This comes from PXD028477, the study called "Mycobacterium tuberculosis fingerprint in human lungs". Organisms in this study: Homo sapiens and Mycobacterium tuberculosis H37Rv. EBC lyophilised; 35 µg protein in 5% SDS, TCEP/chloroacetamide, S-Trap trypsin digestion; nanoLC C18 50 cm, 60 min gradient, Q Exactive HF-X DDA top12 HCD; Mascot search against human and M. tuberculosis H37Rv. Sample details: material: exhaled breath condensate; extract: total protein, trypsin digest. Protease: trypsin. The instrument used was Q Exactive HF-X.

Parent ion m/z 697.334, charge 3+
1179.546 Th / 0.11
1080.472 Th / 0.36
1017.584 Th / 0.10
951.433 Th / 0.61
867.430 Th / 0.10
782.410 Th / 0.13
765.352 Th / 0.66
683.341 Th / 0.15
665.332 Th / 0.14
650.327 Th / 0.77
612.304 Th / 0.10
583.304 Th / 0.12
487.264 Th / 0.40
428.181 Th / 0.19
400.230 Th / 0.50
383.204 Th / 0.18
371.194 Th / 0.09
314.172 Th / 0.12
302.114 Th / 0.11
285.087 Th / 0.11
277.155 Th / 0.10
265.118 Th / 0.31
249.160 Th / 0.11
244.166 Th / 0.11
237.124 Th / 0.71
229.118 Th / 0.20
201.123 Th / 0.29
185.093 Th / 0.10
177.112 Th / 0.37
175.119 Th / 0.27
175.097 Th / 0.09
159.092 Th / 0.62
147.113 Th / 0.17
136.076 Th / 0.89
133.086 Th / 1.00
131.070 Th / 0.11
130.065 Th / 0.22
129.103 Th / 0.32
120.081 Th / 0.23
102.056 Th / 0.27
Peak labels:
m/z 102.056: imm. E
m/z 136.076: imm. Y
m/z 159.092: imm. W
m/z 175.119: y_1
m/z 185.093: int(SP)
m/z 201.123: int(VE-CO)
m/z 229.118: int(VE)
m/z 237.124: a_2
m/z 249.160: int(YI-CO)
m/z 265.118: b_2
m/z 277.155: int(YI)
m/z 302.114: int(WD)
m/z 371.194: int(AAVE)
m/z 383.204: y_3-NH3
m/z 400.230: y_3
m/z 428.181: b_3
m/z 487.264: y_4
m/z 612.304: b_5
m/z 650.327: y_5
m/z 665.332: b_6-H2O
m/z 683.341: b_6
m/z 765.352: y_6
m/z 782.410: b_7
m/z 951.433: y_7
m/z 1080.472: y_8
m/z 1179.546: y_9
Interpretation: TYYIAAVEVEWDYSPQR, probability 99%
Modifications: none; Elemental formula: C97H136N22O30; Calculated mass: 2088.9793 Da; Matched intensity: 72%; Protein match: Ceruloplasmin (CP, P00450); Neutral mass: 2088.980 Da; Order not shown by the fragments: T1-Y2, I4-A5, P15-Q16